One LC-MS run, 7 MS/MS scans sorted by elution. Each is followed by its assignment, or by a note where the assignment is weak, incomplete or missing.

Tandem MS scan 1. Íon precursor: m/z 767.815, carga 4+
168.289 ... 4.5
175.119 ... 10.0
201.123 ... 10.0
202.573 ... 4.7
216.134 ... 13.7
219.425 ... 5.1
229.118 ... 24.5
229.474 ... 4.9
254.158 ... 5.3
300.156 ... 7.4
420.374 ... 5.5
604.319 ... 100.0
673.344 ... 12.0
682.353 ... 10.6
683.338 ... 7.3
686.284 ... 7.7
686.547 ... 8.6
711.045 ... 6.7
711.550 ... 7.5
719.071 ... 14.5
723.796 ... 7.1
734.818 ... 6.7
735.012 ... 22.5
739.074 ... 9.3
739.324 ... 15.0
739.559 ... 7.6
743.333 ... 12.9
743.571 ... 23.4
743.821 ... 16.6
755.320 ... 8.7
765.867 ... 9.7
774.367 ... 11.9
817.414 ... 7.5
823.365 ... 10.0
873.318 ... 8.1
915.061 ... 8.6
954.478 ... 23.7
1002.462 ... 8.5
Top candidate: IDAS(ph)KNEEDEGHSNSS(ph)PRHTEAAAAQR isolated at M+1 (40%); alternatively IDASKNEEDEGHS(ph)NSS(ph)PRHTEAAAAQR isolated at M+1 (25%); alternatively IDASKNEEDEGHSNS(ph)S(ph)PRHTEAAAAQR isolated at M+1 (5%)
The doubt is over which residue is modified.
Ions assigned (top candidate): 175.119 y1 +R; 817.414 y8; 954.478 y9 +H; 604.319 y11(2+) +PR; 229.118 b2 +ID; 300.156 b3 +A; 682.353 y13-H3PO4(2+); 823.365 y15-NH3(2+); 201.123 a2

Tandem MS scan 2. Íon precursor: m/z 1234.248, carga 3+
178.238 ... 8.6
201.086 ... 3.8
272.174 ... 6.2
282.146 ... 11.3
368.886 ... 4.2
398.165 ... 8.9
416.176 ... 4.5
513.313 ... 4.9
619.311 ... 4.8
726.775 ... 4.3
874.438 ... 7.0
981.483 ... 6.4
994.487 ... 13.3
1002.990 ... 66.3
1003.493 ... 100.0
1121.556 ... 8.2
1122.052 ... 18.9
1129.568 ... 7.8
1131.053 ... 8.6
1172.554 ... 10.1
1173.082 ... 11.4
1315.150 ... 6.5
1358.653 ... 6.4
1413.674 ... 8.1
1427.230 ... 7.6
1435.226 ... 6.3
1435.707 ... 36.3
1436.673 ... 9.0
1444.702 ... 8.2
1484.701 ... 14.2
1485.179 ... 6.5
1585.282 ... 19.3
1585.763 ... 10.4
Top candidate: SGTSTPTTPGSTAITPGT(ph)PPSYSSRTPGTPGTPSYPR isolated at M+1 (35%); alternatively SGTSTPTTPGSTAIT(ph)PGTPPSYSSRTPGTPGTPSYPR isolated at M+1 (5%)
The doubt is over which residue is modified.
Ions assigned (top candidate): 272.174 y2 +PR; 619.311 y5 +PSY; 874.438 y8 +PGT; 1129.568 y11 +PGT; 1002.990 y19(2+); 994.487 y19-NH3(2+); 1121.556 y22-H3PO4(2+); 1435.226 y29-H3PO4(2+); 416.176 b5-H2O; 282.146 int PPS; 1003.493 y19(2+) M+1; 1122.052 y22-H3PO4(2+) M+1

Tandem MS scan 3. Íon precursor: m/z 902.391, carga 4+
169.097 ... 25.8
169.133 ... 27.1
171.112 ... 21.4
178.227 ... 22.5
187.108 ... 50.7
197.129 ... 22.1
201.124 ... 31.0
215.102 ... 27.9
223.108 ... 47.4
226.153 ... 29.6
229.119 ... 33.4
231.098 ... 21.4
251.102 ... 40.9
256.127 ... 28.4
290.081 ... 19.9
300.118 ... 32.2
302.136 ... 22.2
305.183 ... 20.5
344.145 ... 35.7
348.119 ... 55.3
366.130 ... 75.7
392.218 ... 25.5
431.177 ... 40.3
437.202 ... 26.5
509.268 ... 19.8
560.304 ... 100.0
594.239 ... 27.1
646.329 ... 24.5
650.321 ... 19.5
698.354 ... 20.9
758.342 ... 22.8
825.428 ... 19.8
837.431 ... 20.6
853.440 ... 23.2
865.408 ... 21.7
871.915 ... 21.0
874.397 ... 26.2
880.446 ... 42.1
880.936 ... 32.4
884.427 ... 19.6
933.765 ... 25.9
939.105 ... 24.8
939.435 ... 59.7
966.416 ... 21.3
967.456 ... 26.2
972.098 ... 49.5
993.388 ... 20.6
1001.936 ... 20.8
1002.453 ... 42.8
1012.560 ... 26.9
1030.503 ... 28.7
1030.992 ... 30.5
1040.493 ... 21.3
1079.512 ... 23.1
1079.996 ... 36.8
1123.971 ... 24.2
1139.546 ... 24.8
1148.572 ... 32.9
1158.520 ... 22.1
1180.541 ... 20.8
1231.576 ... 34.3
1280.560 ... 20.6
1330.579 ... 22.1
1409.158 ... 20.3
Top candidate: YSDVEVPASVTGHSFAS(ph)DGDSGTC(cam)SPLRHSFQK isolated at M+1 (30%); alternatively YSDVEVPASVTGHS(ph)FASDGDSGTC(cam)SPLRHSFQK isolated at M+1 (15%); alternatively YSDVEVPAS(ph)VTGHSFASDGDSGTC(cam)SPLRHSFQK isolated at M+1 (10%); alternatively YSDVEVPASVTGHSFASDGDSGTC(cam)S(ph)PLRHSFQK isolated at M+1 (10%)
The doubt is over which residue is modified.
Ions assigned (top candidate): 509.268 y4; 646.329 y5 +H; 1012.560 y8 +PLR; 251.102 b2 +YS; 366.130 b3 +D; 594.239 b5 +VE; 1123.971 y20-NH3(2+); 1180.541 y22-H3PO4(2+); 1280.560 y24-H3PO4(2+); 348.119 b3-H2O; 223.108 a2; 256.127 int PAS; 302.136 int SDV; 344.145 int DVE; 431.177 int SDVE

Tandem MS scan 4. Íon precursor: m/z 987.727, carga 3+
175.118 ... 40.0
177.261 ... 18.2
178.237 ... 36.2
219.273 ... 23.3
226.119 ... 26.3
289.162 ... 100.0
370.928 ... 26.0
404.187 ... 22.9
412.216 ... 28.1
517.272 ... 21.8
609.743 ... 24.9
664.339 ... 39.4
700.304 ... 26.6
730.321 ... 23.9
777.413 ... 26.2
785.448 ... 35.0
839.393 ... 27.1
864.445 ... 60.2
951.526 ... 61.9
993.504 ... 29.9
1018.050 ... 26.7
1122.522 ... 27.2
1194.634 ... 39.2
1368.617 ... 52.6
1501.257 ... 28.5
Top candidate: DNS(ph)S(ph)IDKEDNQSVC(cam)SQESLFLDNR isolated at M+1 (30%); alternatively DNSS(ph)IDKEDNQS(ph)VC(cam)SQESLFLDNR isolated at M+1 (25%); alternatively DNS(ph)SIDKEDNQS(ph)VC(cam)SQESLFLDNR isolated at M+1 (20%)
The doubt is over which residue is modified.
Ions assigned (top candidate): 175.118 y1 +R; 289.162 y2 +N; 404.187 y3 +D; 517.272 y4 +L; 664.339 y5 +F; 864.445 y7 +SL; 993.504 y8 +E; 1368.617 y11 +C(cam)SQ

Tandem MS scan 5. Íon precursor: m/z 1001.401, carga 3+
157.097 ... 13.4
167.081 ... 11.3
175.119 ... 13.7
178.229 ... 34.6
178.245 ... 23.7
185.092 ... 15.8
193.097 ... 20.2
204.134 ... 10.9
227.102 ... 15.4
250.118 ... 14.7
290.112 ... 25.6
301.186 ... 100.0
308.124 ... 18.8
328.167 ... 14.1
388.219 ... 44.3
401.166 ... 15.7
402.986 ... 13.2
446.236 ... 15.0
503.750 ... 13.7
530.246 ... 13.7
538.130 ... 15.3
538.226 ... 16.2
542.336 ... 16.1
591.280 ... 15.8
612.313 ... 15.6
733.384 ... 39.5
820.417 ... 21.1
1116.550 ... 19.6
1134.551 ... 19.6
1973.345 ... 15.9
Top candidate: GYSYFT(ph)GS(ph)SPPLSPST(ph)PSESPTFSPGK (15%); alternatively GYSYFT(ph)GS(ph)SPPLS(ph)PSTPSESPTFSPGK (10%); alternatively GYSYFT(ph)GS(ph)S(ph)PPLSPSTPSESPTFSPGK (5%)
The doubt is over which residue is modified.
Ions assigned (top candidate): 204.134 y2 +GK; 301.186 y3 +P; 388.219 y4 +S; 733.384 y7 +PTF; 820.417 y8 +S; 308.124 b3 +GYS; 290.112 b3-H2O; 193.097 a2; 157.097 int SP-CO; 167.081 int SP-H2O; 185.092 int SP; 401.166 int PSES

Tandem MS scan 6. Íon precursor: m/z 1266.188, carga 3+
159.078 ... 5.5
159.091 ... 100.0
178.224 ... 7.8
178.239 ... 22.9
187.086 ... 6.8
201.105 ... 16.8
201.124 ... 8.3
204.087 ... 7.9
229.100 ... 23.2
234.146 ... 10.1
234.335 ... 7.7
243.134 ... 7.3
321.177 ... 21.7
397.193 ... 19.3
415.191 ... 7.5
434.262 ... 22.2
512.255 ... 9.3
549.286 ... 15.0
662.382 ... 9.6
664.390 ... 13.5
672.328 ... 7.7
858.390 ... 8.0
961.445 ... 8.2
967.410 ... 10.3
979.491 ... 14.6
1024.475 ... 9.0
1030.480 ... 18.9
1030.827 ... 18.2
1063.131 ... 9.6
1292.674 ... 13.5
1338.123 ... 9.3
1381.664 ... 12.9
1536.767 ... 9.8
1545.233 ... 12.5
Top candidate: DLWPMVS(ph)PEDTQS(ph)LSFSEES(ph)PSKETSLDISSK (30%); alternatively DLWPMVS(ph)PEDT(ph)QSLSFSEES(ph)PSKETSLDISSK (15%); alternatively DLWPMVS(ph)PEDTQS(ph)LSFSEESPS(ph)KETSLDISSK (10%); alternatively DLWPMVS(ph)PEDTQS(ph)LSFS(ph)EESPSKETSLDISSK (5%)
The doubt is over which residue is modified.
Ions assigned (top candidate): 234.146 y2 +SK; 321.177 y3 +S; 434.262 y4 +I; 549.286 y5 +D; 662.382 y6 +L; 979.491 y9 +ETS; 415.191 b3 +DLW; 512.255 b4 +P; 967.410 y17-NH3(2+); 397.193 b3-H2O; 201.124 a2; 201.105 int PM-CO; 229.100 int PM; 159.091 imm W

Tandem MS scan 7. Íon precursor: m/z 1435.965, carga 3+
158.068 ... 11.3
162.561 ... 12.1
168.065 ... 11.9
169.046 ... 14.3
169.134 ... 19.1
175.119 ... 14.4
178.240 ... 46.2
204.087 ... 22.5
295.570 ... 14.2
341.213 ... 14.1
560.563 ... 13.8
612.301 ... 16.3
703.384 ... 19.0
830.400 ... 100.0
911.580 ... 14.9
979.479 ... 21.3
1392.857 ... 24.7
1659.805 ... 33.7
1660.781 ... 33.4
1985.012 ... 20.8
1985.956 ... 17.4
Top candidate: SVS(ph)WADSAMVLEEGS(ph)PGETQVPVEPPELEDFEAALGTDR isolated at M+1 (15%); alternatively SVSWADS(ph)AMVLEEGS(ph)PGETQVPVEPPELEDFEAALGTDR isolated at M+1 (15%); alternatively S(ph)VSWADSAMVLEEGS(ph)PGETQVPVEPPELEDFEAALGTDR isolated at M+1 (15%)
The doubt is over which residue is modified.
Ions assigned (top candidate): 175.119 y1 +R; 703.384 y7; 979.479 y9 +FE; 1659.805 y15; 830.400 y15(2+); 612.301 int PGETQV

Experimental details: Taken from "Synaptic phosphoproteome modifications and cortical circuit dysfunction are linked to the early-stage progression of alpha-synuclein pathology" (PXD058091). Sample source (organism): Mus musculus. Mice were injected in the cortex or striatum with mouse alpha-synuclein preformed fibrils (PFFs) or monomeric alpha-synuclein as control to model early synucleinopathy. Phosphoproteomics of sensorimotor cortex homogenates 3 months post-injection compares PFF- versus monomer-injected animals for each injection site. Experimental condition: strain: C57; material: sensorimotor cortex homogenate; treatment: alpha-synuclein preformed fibrils; time: 3 months post-injection; extract: phosphopeptide enrichment (PolyMAC). The enzyme used for digestion was trypsin. Instrument: Orbitrap Fusion Lumos (fragmentation by HCD).